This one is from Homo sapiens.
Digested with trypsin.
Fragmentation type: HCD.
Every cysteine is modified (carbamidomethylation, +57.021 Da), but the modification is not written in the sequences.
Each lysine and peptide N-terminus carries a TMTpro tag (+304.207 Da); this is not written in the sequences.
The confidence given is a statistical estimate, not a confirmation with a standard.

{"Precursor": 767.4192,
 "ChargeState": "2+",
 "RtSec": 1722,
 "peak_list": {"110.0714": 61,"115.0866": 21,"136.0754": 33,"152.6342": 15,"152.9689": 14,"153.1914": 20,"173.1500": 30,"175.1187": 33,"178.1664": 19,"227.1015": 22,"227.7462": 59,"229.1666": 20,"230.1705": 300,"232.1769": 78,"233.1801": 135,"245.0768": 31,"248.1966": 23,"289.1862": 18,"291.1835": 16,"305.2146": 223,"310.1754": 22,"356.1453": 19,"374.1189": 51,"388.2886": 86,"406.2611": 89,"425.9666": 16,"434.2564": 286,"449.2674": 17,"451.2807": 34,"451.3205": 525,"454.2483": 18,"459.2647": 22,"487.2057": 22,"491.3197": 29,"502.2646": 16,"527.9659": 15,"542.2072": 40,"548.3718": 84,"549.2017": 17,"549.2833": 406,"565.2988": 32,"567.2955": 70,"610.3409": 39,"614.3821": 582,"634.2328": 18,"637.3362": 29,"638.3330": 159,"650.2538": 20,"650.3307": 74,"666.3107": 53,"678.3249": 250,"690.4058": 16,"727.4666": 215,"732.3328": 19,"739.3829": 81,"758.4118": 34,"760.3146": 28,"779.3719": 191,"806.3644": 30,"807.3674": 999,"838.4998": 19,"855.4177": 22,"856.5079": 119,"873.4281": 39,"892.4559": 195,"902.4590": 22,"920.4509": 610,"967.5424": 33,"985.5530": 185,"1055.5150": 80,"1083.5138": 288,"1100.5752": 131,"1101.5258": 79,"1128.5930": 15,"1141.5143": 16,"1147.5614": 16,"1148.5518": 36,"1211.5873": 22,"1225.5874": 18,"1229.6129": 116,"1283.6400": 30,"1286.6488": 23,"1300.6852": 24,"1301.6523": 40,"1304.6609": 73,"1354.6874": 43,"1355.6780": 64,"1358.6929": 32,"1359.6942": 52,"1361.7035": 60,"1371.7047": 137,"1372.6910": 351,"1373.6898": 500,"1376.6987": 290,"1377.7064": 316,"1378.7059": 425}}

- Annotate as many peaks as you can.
  136.0754 immonium Y, 245.0768 int. DE, 305.2146 cleaved tag, 374.1189 int. DEE, 406.2611 a1, 434.2564 b1, 451.3205 y1, 487.2057 int. DEEI, 549.2833 b2, 614.3821 y2, 650.3307 a3, 678.3249 b3, 727.4666 y3, 758.4118 p-H2O++, 779.3719 a4, 807.3674 b4, 838.4998 y4-H2O, 856.5079 y4, 892.4559 a5, 920.4509 b5, 967.5424 y5-H2O, 985.5530 y5, 1055.5150 a6, 1083.5138 b6, 1100.5752 y6

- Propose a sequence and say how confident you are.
  EDEEIYK (confident)

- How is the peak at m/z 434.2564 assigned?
  m/z 434.2564 is identified as b1, representing the first residue (E), charge 1+.

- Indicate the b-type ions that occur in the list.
  b1, b2, b3, b4, b5 and b6.

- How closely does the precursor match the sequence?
  A theoretical m/z of 767.4182 puts the error at +1.2 ppm.